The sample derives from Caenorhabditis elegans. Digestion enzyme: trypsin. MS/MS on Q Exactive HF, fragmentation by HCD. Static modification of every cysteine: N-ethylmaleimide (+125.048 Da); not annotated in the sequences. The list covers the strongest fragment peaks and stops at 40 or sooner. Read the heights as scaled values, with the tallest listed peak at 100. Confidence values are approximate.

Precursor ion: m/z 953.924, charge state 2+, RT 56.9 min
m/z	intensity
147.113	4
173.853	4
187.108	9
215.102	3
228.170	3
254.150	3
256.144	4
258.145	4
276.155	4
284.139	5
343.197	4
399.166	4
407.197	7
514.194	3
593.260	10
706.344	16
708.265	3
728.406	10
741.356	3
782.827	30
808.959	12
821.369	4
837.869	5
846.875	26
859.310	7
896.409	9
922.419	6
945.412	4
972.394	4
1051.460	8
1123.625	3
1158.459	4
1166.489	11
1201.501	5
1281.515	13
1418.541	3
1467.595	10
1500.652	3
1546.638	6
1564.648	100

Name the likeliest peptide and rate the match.
DVKPWDDETDLGEMEK, 99%

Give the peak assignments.
y13 1564.648, y13 2+ 782.827, y14 2+ 846.875, y6 706.344, y11 1281.515, y10 1166.489, y5 593.260, y12 1467.595, y15 2+ 896.409, a2 187.108, y9 1051.460, y3 407.197, y13-H2O 1546.638, y8 922.419, int(PW) 284.139, y14-H2O 2+ 837.869, b10 1201.501, y1 147.113, y7 821.369, y2 276.155, y2-H2O 258.145, int(PWD) 399.166, int(PW-CO) 256.144, b3 343.197, p-NH3 2+ 945.412, int(PWDD) 514.194, b13 1500.652, int(VK) 228.170, b6 741.356, b2 215.102

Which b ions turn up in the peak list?
b2, b3, b6, b10 and b13.

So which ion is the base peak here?
Ion: y13. m/z: 1564.648. Corresponds to the last 13 residues (PWDDETDLGEMEK), charge 1+.